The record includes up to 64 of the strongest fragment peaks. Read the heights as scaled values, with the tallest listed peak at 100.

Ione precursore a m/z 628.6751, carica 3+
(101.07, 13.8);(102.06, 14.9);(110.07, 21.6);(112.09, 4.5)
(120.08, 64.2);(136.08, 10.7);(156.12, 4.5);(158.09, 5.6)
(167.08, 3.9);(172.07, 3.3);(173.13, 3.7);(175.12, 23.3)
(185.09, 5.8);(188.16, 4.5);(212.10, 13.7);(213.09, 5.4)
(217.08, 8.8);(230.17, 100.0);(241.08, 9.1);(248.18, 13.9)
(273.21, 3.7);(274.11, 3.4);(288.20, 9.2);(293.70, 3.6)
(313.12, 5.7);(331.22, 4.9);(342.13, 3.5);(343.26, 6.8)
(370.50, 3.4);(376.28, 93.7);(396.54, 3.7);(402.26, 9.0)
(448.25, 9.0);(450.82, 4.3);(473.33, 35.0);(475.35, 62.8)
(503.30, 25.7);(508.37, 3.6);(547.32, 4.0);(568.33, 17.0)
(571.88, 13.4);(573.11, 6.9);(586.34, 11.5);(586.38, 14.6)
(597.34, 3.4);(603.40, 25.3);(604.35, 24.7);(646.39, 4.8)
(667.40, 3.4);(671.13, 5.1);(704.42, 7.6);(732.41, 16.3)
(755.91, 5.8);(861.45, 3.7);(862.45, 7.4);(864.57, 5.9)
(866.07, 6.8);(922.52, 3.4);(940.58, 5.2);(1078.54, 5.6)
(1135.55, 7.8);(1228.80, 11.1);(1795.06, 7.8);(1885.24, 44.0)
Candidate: (tmt)-TATTQETDGFQVK(tmt) (99%)
Modified residues: a TMT 6/10/11-plex tag on the N-terminus and a TMT 6/10/11-plex tag on K13 | Chemical formula: C76[13C]8H136N18[15N]2O28 | Precursor mass error: -0.4 ppm | Share of listed intensity explained: 57% | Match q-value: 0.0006 | Protein match: SWI/SNF-related matrix-associated actin-dependent regulator of chromatin subfamily D member 1 (SMARCD1, Q96GM5) | Residues: 261-273 | Taxon: Homo sapiens
Assigned peaks:
376.28: y1 +K(tmt)
475.35: y2 +V
603.40: y3 +Q
922.52: y6 +DGF
331.22: b1 +(tmt)-T
402.26: b2 +A
503.30: b3 +T
604.35: b4 +T
732.41: b5 +Q
861.45: b6 +E
586.38: y3-NH3
586.34: b4-H2O
704.42: a5
217.08: TD internal
274.11: TDG internal
101.07: imm. Q
102.06: imm. E
120.08: imm. F
230.17: tag ion

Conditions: Sample: Homo sapiens. Recorded for this sample: strain: iPSC line with NKX2-1 GFP and SFTPC tdTomato reporters; material: iPSC-derived alveolar epithelial type 2 cells; genotype: doxycycline-inducible KRAS G12D in AAVS1; extract: whole proteome; tmt mix: doxycycline vs vehicle. The enzyme used for digestion was trypsin. The instrument used was Q Exactive HF-X. The software merged each recognised isotope cluster into one peak at charge 1.